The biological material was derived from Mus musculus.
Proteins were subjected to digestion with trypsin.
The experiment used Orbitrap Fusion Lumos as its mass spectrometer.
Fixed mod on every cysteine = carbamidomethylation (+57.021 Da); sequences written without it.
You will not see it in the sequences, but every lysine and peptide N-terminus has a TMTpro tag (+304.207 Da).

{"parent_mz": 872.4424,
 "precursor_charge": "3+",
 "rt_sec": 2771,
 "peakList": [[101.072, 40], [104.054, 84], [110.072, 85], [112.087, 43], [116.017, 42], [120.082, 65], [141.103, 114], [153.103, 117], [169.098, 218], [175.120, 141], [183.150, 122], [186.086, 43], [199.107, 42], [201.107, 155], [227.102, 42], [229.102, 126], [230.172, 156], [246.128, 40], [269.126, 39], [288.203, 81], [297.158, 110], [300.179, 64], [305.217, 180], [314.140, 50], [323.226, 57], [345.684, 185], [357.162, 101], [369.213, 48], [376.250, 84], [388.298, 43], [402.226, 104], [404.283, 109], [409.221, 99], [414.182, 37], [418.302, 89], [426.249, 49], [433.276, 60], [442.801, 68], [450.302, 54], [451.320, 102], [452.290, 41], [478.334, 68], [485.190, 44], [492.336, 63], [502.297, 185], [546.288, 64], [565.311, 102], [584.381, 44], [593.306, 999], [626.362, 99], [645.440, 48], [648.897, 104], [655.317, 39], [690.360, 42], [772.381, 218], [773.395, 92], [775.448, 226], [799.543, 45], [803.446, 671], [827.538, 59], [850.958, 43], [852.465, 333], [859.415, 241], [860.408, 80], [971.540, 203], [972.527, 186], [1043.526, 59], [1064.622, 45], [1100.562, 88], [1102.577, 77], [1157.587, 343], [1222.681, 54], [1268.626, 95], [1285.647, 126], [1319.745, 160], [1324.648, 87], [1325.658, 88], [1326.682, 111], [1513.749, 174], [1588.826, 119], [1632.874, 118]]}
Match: AGCPLPAMPMQGGALSPEEELR, 99%
Mods: only the fixed ones | Chemical formula: C105[13C]7H184N28[15N]2O35S3 | Calculated monoisotopic mass: 2614.2878 Da | Precursor mass error: +6.7 ppm | Intensity explained: 57% | Bond coverage: 16 of 21 | From protein: Neuronal pentraxin-2 (Nptx2, O70340) | Position in protein: 40-61
Fragment annotation:
Q immonium	101.072
M immonium	104.054
R-17 immonium	112.087
internal PA-28	141.103
internal PA	169.098
y1	175.120
internal QG	186.086
internal PE-28	199.107
internal MP-28	201.107
internal PE	227.102
internal MP	229.102
y2	288.203
whole tag	305.217
internal PMQ	357.162
internal ALSP	369.213
b1	376.250
internal PMQG	414.182
b2	433.276
internal PEEE	485.190
y4	546.288
a3	565.311
b3	593.306
b4	690.360
y6	772.381
a5	775.448
b5	803.446
y7	859.415
b7	971.540
y9	1043.526
y10	1100.562
b8	1102.577
y11	1157.587
y12-17	1268.626
y12	1285.647
y14	1513.749